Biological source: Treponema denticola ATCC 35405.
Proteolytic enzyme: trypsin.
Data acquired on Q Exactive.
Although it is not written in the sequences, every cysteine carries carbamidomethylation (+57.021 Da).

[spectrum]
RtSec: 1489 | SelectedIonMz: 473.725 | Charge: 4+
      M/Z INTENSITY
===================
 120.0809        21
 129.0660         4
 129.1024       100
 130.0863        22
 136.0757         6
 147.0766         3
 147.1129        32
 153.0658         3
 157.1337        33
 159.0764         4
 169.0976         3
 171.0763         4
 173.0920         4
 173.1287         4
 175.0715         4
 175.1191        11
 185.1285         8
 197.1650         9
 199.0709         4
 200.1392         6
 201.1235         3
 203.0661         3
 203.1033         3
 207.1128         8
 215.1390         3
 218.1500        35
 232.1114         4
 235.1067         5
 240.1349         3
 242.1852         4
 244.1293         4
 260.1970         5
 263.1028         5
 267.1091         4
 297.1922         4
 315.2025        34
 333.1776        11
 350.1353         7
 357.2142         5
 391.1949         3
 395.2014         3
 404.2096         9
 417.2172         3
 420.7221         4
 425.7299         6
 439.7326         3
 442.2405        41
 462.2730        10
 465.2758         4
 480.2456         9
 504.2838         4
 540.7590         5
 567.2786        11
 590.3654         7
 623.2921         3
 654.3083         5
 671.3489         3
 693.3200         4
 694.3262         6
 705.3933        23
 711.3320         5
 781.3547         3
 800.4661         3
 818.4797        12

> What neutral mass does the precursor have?
In daltons, 1890.871, from (m/z − 1.00728) × 4.

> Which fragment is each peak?
147.1129 (y1 +K); 218.1500 (y2 +A); 333.1776 (y3 +D); 480.2456 (y4 +F); 567.2786 (y5 +S); 654.3083 (y6 +S); 711.3320 (y7 +G); 185.1285 (b2 +AL); 404.2096 (b8++); 439.7326 (b9++ +A); 540.7590 (b11++ +SD); 129.1024 (y1-H2O); 130.0863 (y1-NH3); 200.1392 (y2-H2O); 201.1235 (y2-NH3); 232.1114 (y4-NH3++); 693.3200 (y7-H2O); 395.2014 (b8-H2O++); 157.1337 (a2); 350.1353 (internal-SFD); 120.0809 (imm(F))

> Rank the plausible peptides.
- ALKEHGNGASDTGSSFDAK (confidence 99%)